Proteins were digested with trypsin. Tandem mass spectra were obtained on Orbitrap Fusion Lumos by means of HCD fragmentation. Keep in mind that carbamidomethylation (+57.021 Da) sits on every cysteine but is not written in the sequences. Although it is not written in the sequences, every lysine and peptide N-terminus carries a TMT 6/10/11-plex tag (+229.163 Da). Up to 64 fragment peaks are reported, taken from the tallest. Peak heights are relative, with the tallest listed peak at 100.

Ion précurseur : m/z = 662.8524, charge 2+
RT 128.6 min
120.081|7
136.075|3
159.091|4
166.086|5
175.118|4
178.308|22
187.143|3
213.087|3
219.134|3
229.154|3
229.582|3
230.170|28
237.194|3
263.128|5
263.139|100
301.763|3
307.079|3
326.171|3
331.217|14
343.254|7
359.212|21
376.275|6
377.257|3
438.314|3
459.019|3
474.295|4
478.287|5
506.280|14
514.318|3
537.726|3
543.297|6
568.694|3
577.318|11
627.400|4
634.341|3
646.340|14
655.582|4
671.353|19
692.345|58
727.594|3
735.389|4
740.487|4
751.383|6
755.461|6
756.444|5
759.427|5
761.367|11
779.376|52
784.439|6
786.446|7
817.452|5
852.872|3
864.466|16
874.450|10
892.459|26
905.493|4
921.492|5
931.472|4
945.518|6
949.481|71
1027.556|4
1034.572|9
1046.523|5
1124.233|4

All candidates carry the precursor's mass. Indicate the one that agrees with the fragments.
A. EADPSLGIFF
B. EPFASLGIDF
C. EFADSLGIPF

The answer is C. Matched b and y ions by option: 2 for A, 2 for B and 9 for C.

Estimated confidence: 0.99
Fragment annotation: 120.081 [imm. F] | 166.086 [y1] | 230.170 [intact tag] | 263.139 [y2] | 331.217 [a1] | 359.212 [b1] | 478.287 [a2] | 506.280 [b2] | 577.318 [b3] | 692.345 [b4] | 751.383 [a5] | 761.367 [b5-18] | 779.376 [b5] | 864.466 [a6] | 874.450 [b6-18] | 892.459 [b6] | 921.492 [a7] | 931.472 [b7-18] | 949.481 [b7]